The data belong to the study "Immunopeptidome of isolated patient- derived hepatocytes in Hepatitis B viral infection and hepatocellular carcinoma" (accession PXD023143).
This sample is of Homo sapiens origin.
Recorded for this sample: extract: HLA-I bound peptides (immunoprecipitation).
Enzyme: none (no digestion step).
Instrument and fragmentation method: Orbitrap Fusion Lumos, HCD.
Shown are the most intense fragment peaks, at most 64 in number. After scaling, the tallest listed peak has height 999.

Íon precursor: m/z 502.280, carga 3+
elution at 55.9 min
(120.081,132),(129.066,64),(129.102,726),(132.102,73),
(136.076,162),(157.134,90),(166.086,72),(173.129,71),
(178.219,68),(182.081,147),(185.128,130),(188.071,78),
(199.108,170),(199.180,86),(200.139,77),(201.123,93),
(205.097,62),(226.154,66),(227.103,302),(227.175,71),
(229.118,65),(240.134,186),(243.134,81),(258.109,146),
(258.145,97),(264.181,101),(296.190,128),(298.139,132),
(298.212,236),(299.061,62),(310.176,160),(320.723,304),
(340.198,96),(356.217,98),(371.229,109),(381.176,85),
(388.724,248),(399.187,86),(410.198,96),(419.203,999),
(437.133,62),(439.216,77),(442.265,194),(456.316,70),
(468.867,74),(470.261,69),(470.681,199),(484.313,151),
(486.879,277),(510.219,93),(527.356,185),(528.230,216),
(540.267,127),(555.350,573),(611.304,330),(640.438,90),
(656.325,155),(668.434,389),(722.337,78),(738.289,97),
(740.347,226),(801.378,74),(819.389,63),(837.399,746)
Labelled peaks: {"y1": 182.08, "y2": 310.18, "y3": 439.22, "y4": 540.27, "y5": 611.30, "y6": 740.35, "y7": 837.40, "y7(2+)": 419.20, "b2": 185.13, "b4": 442.27, "b5": 555.35, "b6": 668.43, "y6-H2O": 722.34, "y7-H2O": 819.39, "y7-H2O(2+)": 410.20, "a2": 157.13, "a5": 527.36, "a6": 640.44, "internal-PE-CO": 199.11, "internal-LI-CO": 199.18, "internal-AK": 200.14, "internal-PE": 227.10, "internal-LI": 227.18, "internal-KE-H2O": 240.13, "internal-EL": 243.13, "internal-KE": 258.15, "internal-PEA": 298.14, "internal-ELI": 356.22, "internal-KEL": 371.23, "internal-PEAT": 399.19, "internal-KELI": 484.31, "internal-PEATE": 528.23, "internal-PEATEK": 656.33, "imm(Y)": 136.08}
Proposed sequence: IAKELIPEATEKY [99%]
Explained intensity: 63%; Cleavages seen: 10 of 12; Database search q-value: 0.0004; Precursor neutral mass: 1503.818 Da; Stretches of unproven order: I1-A2, K3-E4